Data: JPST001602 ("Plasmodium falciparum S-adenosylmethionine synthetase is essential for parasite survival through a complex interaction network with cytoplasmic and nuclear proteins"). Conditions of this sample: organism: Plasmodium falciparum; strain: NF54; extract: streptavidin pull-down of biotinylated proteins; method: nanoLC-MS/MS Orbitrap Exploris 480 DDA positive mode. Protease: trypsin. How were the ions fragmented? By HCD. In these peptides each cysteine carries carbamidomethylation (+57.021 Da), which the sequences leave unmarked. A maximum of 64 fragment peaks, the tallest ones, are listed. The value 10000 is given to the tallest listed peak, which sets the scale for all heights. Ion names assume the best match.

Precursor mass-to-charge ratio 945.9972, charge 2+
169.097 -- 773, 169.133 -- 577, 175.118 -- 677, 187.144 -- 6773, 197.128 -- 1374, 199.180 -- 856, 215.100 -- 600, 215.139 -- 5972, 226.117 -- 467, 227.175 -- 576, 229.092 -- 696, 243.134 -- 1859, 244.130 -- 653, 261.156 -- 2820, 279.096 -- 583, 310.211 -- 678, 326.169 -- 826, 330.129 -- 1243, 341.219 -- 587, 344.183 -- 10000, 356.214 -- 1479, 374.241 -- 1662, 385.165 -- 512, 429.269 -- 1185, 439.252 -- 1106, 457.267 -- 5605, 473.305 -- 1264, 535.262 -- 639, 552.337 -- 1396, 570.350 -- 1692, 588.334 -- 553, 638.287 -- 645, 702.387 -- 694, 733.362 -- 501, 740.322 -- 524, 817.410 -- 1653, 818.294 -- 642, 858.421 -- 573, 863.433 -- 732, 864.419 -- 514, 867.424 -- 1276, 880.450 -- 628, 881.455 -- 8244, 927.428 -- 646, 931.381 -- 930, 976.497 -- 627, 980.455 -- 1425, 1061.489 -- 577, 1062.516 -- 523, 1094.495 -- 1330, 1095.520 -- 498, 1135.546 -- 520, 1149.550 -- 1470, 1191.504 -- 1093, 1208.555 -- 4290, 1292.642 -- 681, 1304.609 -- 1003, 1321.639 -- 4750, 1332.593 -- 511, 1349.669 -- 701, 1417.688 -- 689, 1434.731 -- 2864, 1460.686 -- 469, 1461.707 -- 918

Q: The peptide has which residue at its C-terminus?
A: Lysine (K)

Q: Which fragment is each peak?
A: 261.156: y2+ | 374.241: y3+ | 473.305: y4+ | 588.334: y5+ | 702.387: y6+ | 817.410: y7+ | 980.455: y8+ | 1094.495: y9+ | 1208.555: y10+ | 1321.639: y11+ | 1434.731: y12+ | 215.139: b2+ | 344.183: b3+ | 457.267: b4+ | 570.350: b5+ | 244.130: y2-NH3+ | 1304.609: y11-NH3+ | 1417.688: y12-NH3+ | 197.128: b2-H2O+ | 326.169: b3-H2O+ | 439.252: b4-H2O+ | 552.337: b5-H2O+ | 187.144: a2+ | 429.269: a4+ | 199.180: II-CO internal | 227.175: II internal | 229.092: NN internal | 243.134: IE internal | 279.096: YD internal | 341.219: IIN internal

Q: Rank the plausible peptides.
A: TIEIIINNYDNDVINK (confidence 99%)

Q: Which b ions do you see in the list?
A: b2, b3, b4 and b5.

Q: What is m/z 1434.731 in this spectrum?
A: The identity of the m/z 1434.731 peak is y12+: the last 12 residues (IINNYDNDVINK), charge 1+.

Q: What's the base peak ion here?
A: The m/z 344.183 peak is b3+, meaning the first 3 residues (TIE), charge 1+.

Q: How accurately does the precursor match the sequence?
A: The m/z should be 945.9940 in theory, so the error is +3.4 ppm.